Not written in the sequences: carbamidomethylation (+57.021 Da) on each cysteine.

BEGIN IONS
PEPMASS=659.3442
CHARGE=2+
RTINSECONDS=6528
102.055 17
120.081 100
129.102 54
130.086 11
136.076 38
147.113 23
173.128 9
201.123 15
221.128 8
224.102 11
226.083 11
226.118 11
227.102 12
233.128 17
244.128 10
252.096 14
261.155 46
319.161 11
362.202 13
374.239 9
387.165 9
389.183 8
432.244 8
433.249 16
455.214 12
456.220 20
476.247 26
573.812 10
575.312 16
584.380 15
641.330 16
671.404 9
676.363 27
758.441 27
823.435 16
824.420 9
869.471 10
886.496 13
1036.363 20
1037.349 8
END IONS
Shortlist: {"NGPYQSSPLLNK": 0.99}
Elemental formula: C58H92N16O19 | Theoretical neutral mass: 1316.6725 Da | Source protein: Cubilin (TRIADDRAFT_53561, B3RPJ1) | Position in protein: 3153-3164 | Neutral mass: 1316.674 Da | Order not fixed by the main ion series: N1-G2, P3-Y4, P8-L9
Explained peaks: y1 at 147.113; y2 at 261.155; y3 at 374.239; y5 at 584.380; y6 at 671.404; y7 at 758.441; y8 at 886.496; y10^2 at 573.812; y1-H2O at 129.102; y1-NH3 at 130.086; y2-NH3 at 244.128; y8-NH3 at 869.471; b3-NH3 at 252.096; int(PYQ) at 389.183; imm(Y) at 136.076

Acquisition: The biological source of the sample is Trichoplax sp. H2. Conditions of this sample: material: whole animals. The proteins were cleaved with trypsin. The instrument in this experiment was Q Exactive; ions were fragmented by HCD.